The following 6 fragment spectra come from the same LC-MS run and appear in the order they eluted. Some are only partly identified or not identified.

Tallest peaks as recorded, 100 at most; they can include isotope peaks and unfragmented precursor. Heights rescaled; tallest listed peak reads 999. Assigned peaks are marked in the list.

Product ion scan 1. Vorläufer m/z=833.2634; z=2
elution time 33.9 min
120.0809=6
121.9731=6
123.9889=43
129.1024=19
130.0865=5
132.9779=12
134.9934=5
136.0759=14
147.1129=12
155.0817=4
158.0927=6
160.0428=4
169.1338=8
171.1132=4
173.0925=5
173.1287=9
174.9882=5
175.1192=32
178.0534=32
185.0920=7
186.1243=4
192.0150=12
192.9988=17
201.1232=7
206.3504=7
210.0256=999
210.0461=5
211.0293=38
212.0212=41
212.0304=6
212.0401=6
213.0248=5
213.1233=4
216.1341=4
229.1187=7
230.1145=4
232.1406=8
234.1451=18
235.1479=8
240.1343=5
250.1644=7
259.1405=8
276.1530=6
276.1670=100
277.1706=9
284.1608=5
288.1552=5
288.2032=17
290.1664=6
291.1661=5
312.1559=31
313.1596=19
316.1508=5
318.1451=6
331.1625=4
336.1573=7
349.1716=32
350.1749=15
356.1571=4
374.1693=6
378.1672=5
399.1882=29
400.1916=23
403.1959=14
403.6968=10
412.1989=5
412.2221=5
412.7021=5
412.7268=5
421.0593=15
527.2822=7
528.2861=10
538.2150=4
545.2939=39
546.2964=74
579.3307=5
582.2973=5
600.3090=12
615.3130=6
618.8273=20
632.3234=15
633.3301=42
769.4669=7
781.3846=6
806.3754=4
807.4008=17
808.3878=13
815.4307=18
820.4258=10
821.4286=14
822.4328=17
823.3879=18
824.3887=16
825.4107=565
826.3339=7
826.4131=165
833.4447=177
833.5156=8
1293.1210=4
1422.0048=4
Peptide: none found
Precursor neutral mass: 1664.512 Da

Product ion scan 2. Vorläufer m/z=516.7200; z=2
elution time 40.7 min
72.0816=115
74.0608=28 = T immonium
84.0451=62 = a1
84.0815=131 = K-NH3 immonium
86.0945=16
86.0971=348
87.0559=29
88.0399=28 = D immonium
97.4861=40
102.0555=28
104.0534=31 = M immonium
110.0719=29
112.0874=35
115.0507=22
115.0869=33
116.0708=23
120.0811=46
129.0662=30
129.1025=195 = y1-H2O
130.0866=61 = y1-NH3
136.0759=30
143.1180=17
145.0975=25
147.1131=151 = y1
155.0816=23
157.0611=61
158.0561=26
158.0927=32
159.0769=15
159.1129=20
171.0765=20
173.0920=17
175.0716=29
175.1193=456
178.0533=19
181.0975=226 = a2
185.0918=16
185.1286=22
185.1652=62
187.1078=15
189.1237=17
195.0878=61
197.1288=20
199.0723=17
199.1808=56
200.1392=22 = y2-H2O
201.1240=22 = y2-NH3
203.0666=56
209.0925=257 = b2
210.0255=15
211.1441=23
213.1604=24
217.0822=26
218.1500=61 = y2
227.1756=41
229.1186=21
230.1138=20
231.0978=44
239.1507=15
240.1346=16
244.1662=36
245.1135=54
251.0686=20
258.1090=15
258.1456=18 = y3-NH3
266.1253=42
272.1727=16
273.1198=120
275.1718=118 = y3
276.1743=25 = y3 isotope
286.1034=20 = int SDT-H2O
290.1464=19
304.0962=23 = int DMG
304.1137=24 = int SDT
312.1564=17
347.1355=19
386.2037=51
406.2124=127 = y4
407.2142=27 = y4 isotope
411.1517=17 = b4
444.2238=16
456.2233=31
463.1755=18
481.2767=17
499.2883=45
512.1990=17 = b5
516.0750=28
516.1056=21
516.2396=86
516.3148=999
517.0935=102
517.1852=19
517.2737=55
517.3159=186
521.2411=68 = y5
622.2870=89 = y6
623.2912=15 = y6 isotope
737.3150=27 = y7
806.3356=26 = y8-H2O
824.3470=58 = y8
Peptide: [-17.0265]-QPSDTDMGAK (0.99)
Modified residues: cyclisation to pyroglutamate on the N-terminus; Intensity explained: 32%; Precursor neutral mass: 1031.425 Da

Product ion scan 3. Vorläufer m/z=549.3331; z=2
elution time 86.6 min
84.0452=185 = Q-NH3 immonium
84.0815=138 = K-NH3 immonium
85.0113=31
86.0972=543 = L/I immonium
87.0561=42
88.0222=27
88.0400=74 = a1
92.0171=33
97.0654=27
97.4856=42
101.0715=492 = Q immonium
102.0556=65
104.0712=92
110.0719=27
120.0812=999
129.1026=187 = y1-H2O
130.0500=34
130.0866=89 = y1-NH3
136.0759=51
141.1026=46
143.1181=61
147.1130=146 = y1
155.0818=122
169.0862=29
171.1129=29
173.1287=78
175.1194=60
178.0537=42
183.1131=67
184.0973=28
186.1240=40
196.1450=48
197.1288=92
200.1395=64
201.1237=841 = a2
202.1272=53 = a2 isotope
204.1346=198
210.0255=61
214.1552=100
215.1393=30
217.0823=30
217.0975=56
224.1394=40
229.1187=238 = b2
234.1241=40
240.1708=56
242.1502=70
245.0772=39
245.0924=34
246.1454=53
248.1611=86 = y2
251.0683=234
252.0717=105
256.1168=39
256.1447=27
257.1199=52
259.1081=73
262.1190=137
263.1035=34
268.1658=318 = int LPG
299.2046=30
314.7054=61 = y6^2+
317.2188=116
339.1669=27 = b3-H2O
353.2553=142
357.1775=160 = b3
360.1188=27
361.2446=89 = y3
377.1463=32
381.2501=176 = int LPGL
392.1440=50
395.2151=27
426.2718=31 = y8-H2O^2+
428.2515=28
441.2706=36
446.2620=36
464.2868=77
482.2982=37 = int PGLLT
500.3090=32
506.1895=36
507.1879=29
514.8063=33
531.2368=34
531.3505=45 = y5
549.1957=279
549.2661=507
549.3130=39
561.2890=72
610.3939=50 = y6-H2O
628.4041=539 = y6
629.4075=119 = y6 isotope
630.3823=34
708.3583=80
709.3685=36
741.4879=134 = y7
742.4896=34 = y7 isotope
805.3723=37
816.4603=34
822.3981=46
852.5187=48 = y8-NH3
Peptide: DLQLPGLLTK (0.99)
Modified residues: none; Intensity explained: 46%; Precursor neutral mass: 1096.652 Da

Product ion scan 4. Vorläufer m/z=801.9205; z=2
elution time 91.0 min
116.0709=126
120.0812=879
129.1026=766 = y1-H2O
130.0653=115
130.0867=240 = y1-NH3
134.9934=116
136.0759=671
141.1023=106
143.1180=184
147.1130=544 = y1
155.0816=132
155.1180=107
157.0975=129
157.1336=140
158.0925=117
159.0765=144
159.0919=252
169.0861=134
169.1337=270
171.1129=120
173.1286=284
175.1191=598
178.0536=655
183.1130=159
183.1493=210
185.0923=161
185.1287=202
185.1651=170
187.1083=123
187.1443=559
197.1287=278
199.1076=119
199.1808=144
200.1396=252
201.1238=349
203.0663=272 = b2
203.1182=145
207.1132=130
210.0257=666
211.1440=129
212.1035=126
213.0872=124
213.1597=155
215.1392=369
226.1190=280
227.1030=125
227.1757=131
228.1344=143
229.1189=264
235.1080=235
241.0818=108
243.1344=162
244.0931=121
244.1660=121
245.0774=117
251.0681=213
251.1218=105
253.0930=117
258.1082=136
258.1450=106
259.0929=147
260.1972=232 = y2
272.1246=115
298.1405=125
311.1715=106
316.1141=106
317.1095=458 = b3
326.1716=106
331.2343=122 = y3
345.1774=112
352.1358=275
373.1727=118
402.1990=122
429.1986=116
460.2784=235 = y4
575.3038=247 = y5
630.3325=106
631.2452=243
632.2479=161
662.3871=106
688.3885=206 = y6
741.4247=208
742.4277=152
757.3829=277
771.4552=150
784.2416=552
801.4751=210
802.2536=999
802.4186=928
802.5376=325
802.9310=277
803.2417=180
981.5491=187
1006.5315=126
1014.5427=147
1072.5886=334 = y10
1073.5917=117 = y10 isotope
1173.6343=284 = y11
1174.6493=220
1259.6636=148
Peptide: SDNLTGDVLLDEALK (0.99)
Modified residues: none; Intensity explained: 17%; Precursor neutral mass: 1601.826 Da

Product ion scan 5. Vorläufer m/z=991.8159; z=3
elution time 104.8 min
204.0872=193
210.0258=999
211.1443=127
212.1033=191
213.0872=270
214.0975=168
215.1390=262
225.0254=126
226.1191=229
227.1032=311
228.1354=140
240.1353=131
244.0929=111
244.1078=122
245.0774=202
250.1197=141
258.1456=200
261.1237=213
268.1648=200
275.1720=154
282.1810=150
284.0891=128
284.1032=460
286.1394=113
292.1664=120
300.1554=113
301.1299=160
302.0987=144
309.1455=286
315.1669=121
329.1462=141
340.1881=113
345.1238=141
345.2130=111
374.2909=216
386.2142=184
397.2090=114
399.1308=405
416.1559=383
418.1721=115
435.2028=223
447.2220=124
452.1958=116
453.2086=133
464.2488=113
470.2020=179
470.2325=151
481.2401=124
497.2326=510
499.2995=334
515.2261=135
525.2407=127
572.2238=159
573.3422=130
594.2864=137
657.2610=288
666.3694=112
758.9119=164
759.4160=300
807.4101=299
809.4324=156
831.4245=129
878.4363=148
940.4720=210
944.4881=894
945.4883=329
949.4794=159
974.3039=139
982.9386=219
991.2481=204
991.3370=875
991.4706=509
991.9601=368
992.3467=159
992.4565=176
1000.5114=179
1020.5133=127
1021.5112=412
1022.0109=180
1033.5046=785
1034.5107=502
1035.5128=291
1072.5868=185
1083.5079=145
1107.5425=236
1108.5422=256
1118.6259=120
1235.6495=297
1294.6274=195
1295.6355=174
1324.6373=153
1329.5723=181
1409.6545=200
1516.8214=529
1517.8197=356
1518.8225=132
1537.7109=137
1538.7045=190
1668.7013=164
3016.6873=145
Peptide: none found
Precursor neutral mass: 2972.426 Da

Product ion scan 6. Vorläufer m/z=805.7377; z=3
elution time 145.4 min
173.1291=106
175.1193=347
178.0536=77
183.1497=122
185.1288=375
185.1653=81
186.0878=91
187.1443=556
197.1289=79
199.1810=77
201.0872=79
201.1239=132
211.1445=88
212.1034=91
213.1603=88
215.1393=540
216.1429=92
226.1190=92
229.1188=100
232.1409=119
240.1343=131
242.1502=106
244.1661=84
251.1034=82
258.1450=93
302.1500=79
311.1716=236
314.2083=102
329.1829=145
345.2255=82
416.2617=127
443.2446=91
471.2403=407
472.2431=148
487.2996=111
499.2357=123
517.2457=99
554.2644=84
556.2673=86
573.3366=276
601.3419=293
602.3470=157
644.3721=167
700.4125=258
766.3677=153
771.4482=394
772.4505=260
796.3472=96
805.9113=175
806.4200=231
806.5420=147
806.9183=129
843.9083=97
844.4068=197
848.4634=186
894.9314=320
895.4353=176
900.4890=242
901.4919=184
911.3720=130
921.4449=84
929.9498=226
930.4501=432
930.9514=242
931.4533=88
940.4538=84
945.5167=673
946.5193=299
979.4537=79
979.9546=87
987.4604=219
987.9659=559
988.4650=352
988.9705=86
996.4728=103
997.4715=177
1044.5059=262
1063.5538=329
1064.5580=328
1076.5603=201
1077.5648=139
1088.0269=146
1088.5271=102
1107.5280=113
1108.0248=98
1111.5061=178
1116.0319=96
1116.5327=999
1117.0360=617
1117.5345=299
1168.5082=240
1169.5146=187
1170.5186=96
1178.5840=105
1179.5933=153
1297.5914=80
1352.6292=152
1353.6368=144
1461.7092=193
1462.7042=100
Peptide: not identified
Precursor neutral mass: 2414.191 Da

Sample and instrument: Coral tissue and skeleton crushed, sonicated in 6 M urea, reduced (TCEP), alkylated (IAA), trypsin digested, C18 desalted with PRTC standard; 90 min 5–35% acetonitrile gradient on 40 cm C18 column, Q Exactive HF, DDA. Sample conditions: organism: Montipora capitata; material: coral tissue and skeletal matrix. The peptides come from proteins digested with trypsin. Ions fragmented via HCD.